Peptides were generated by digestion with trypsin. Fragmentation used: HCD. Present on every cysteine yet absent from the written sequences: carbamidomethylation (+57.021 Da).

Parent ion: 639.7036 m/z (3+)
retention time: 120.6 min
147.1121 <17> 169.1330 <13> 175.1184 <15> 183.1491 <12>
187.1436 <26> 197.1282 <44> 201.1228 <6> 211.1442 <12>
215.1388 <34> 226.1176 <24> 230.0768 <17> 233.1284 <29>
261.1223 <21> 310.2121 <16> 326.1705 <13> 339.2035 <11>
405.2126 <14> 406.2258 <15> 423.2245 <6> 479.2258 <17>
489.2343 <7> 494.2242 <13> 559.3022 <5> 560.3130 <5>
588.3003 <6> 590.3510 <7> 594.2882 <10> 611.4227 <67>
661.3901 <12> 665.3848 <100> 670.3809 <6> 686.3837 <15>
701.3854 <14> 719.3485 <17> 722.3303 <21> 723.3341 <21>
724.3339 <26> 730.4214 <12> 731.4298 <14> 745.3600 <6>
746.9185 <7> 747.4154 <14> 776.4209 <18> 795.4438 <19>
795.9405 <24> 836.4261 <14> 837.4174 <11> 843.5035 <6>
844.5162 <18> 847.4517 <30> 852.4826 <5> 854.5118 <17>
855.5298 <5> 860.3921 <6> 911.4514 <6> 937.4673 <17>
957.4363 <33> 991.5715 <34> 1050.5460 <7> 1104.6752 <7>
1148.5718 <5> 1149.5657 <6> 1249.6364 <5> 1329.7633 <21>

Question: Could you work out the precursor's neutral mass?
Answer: 1916.089 Da, obtained as 3 × (m/z − 1.00728).

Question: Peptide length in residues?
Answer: 16 amino acid residues.

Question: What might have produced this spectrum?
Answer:
* LTLPYPQLHQDPLIIR, secure

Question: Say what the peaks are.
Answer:
175.1184  y1
187.1436  a2
197.1282  b2-H2O
215.1388  b2
310.2121  b3-H2O
326.1705  internal-DPL
339.2035  internal-PQL
611.4227  y5
665.3848  y11^2
719.3485  internal-PQLHQD
746.9185  y12^2
795.4438  y13^2
795.9405  y13^2+i
854.5118  y7
991.5715  y8
1329.7633  y11

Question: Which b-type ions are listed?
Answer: b2.

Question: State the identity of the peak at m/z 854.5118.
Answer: The peak at m/z 854.5118 comes from y7, that is, the last 7 residues (QDPLIIR), charge 1+.

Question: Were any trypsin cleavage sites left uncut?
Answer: No, none.

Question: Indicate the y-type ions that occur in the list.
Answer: y1, y5, y7, y8, y11, y12 and y13.